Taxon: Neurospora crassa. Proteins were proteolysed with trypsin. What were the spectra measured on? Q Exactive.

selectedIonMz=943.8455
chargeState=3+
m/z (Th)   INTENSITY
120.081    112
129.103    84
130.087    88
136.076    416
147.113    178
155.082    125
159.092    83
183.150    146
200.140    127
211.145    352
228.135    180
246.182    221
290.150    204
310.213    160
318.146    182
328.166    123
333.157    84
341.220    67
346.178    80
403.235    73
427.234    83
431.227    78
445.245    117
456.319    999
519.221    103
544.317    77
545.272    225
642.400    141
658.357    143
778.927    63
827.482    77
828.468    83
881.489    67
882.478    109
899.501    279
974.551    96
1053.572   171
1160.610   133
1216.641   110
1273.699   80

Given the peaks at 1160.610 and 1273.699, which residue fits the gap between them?
Here the gap is 113.089, a match for leucine or isoleucine (L/I) with its residue mass of 113.084.

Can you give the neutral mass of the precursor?
It is 2828.515 Da, since (m/z − 1.00728) × 3 gives that value.

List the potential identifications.
LPFTVVNGAPGYINLLDAFNAWPLVK
Estimated confidence: almost certain

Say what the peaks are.
y1 147.113, y2 246.182, y4 456.319, y5 642.400, y7 827.482, y8 974.551, y10 1160.610, y11 1273.699, b2 211.145, b8 828.468, b9 899.501, b11 1053.572, b12 1216.641, y1-H2O 129.103, y1-NH3 130.087, b9-H2O 881.489, b9-NH3 882.478, a2 183.150, int(PG) 155.082, int(IN-CO) 200.140, int(IN) 228.135, int(PLV) 310.213, int(PGY) 318.146, int(PFT-H2O) 328.166, int(AFN) 333.157, int(INL) 341.220, int(PFT) 346.178, int(PFTV) 445.245, int(PFTVV) 544.317, int(PGYIN) 545.272, int(PFTVVN) 658.357, imm F 120.081, imm Y 136.076, imm W 159.092